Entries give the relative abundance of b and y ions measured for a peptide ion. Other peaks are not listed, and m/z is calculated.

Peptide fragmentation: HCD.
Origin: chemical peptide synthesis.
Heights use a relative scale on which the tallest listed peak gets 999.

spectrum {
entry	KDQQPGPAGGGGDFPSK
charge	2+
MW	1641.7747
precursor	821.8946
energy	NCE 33
147.113/90 y1
234.145/100 y2
244.129/70 b2
331.198/649 y3
372.188/100 b3
478.266/350 y4
495.238/30 y11++
500.246/140 b4
523.749/10 y12++
572.275/70 y13++
583.265/20 b13++
593.293/20 y5
597.299/30 b5
636.304/20 y14++
650.314/30 y6
654.321/50 b6
707.336/50 y7
751.373/10 b7
764.357/60 y8
821.379/320 y9
822.410/999 b8
879.432/20 b9
892.416/30 y10
936.453/20 b10
989.469/150 y11
1046.490/120 y12
1143.543/819 y13
1165.523/190 b13
1312.592/150 b14
}

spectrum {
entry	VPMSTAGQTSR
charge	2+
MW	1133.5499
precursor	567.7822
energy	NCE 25
197.128/90 b2
328.169/30 b3
415.201/30 b4
469.722/50 y9++
516.249/20 b5
518.248/999 y10++
548.279/80 y5
587.286/20 b6
619.316/120 y6
720.363/110 y7
807.396/200 y8
938.436/200 y9
1035.489/40 y10
}

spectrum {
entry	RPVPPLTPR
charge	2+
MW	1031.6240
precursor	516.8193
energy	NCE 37
175.119/420 y1
225.645/210 b4++
254.161/70 b2
272.172/240 y2
274.171/100 b5++
292.182/80 y5++
340.708/509 y6++
353.230/220 b3
373.219/40 y3
381.237/40 b7++
450.282/30 b4
486.303/280 y4
547.335/30 b5
583.356/180 y5
660.419/250 b6
680.409/739 y6
761.467/270 b7
779.477/180 y7
858.520/60 b8
876.530/999 y8
}

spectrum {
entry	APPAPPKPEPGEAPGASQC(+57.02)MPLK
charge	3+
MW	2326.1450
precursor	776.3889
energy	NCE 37
147.113/270 y1
169.097/999 b2
260.197/110 y2
266.150/629 b3
337.187/310 b4
357.250/879 y3
434.240/70 b5
488.290/170 y4
544.765/450 y10++
584.803/90 b12++
648.321/140 y5
721.842/90 y14++
863.411/250 y7
898.937/60 y17++
934.448/80 y8
947.464/60 y18++
991.470/290 y9
995.990/769 y19++
1031.508/60 y20++
1080.035/70 y21++
1088.523/779 y10
1128.561/60 y22++
1159.560/140 y11
1168.600/110 b12
1239.637/100 b13
1442.677/250 y14
1668.772/160 y16
}